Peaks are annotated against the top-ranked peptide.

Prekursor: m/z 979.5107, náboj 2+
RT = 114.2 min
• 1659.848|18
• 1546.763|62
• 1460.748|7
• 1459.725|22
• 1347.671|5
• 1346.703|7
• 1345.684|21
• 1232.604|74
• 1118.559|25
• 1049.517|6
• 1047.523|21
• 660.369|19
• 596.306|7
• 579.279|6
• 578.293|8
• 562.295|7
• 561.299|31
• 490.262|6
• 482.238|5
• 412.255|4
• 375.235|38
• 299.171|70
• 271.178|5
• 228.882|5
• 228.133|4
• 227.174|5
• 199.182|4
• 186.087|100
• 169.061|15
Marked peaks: 375.24 y3 +SIR, 490.26 y4 +D, 561.30 y5 +A, 660.37 y6 +V, 1047.52 y9 +C(cam)QV, 1118.56 y10 +A, 1232.60 y11 +N, 1345.68 y12 +I, 1459.73 y13 +N, 1546.76 y14 +S, 1659.85 y15 +I, 186.09 b2 +GQ, 299.17 b3 +I, 412.26 b4 +I, 169.06 b2-NH3, 596.31 b6-NH3, 271.18 a3, 199.18 internal II-CO, 227.17 internal II, 228.13 internal NI
Proposed sequence: GQIISNINAC(cam)QVVADSIR (prob. 0.99)
Modifications: carbamidomethylation on C10; Error: +0.9 ppm; Share of listed intensity explained: 91%; Cleavages seen: 12 of 17; Protein match: T-complex protein 1 subunit eta (cct-7, Q9TZS5); Location: 20-37; Order not shown by the fragments: G1-Q2, C10-V12, S16-R18

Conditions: The sample analysed here came from Caenorhabditis elegans. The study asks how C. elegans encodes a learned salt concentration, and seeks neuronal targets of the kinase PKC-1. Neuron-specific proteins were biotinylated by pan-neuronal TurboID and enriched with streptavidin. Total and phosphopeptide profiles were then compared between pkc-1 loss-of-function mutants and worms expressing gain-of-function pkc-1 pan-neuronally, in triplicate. The sample: material: whole animals, neuronal proteins labelled by TurboID; genotype: pan-neuronal pkc-1(A160E) gain of function; pan-neuronal TurboID; time: young adult; extract: streptavidin-enriched proteins, total peptides. Proteolysis was carried out with trypsin. Run on Q Exactive HF, fragmented with HCD.